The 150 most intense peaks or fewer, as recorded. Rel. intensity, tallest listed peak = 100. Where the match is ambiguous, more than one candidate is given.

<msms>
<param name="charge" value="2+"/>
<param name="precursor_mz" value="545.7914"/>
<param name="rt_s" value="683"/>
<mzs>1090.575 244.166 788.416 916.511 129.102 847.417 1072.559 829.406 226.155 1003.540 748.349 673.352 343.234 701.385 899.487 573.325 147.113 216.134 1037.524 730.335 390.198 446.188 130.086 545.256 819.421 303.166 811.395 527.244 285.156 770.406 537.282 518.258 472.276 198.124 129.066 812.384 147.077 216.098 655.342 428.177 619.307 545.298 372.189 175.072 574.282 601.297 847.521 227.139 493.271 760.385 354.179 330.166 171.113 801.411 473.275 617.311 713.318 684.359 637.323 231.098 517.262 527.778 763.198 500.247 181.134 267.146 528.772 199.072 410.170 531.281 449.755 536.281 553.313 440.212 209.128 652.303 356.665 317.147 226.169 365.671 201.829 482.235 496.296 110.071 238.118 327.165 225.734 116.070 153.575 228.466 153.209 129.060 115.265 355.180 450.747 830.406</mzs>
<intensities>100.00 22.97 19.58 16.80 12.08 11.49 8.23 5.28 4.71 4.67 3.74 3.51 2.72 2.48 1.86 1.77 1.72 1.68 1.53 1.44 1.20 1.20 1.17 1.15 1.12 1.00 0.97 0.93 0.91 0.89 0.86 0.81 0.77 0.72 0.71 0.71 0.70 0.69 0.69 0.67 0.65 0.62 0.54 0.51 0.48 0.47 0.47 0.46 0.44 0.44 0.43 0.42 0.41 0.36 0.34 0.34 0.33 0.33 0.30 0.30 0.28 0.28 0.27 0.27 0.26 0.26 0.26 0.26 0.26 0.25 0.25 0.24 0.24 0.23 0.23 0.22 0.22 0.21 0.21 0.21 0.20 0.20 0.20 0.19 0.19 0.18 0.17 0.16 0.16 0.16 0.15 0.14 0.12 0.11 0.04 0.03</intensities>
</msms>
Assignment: SSKSQTEVPK - very high
PTMs: none
Formula: C45H79N13O18
Calculated monoisotopic mass: 1089.5666 Da
Precursor mass error: +1.5 ppm
Source protein: Proliferation marker protein Ki-67 (MKI67, P46013)
Residues: 606-615
Protein's organism: Homo sapiens
Annotation: 129.102 [y(1)-H2O+]; 130.086 [y(1)-NH3+]; 147.077 [a(2)+]; 147.113 [y(1)+]; 175.072 [b(2)+]; 198.124 [int. SK-H2O]; 216.098 [int. SQ]; 216.134 [int. SK]; 226.155 [y(2)-H2O+]; 227.139 [y(2)-NH3+]; 231.098 [int. TE]; 244.166 [y(2)+]; 285.156 [b(3)-H2O+]; 303.166 [b(3)+]; 317.147 [int. SQT]; 330.166 [int. TEV]; 343.234 [y(3)+]; 365.671 [b(7)-H2O++]; 372.189 [b(4)-H2O+]; 390.198 [b(4)+]; 446.188 [int. SQTE]; 449.755 [y(8)-H2O++]; 472.276 [y(4)+]; 473.275 [y(4)+ 13C]; 493.271 [y(9)-H2O++]; 500.247 [b(5)-H2O+]; 518.258 [b(5)+]; 537.282 [p-NH3++]; 573.325 [y(5)+]; 601.297 [b(6)-H2O+]; 619.307 [b(6)+]; 684.359 [y(6)-NH3+]; 701.385 [y(6)+]; 730.335 [b(7)-H2O+]; 748.349 [b(7)+]; 770.406 [y(7)-H2O+]; 788.416 [y(7)+]; 819.421 [a(8)+]; 829.406 [b(8)-H2O+]; 830.406 [b(8)-H2O+ 13C]; 847.417 [b(8)+]; 899.487 [y(8)-NH3+]; 916.511 [y(8)+]; 1003.540 [y(9)+]; 1090.575 [p+]

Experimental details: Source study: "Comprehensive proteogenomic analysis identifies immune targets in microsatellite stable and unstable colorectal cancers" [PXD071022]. Sample origin: Homo sapiens. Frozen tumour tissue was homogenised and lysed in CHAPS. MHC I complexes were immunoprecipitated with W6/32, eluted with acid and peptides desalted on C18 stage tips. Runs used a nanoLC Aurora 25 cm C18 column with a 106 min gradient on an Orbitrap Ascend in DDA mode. Conditions of this sample: material: primary tumor tissue (colon); clinical group: colorectal adenocarcinoma; extract: HLA class I peptides (W6/32 immunoprecipitation). Digestion protocol: none (no protease). MS instrument: Orbitrap Ascend.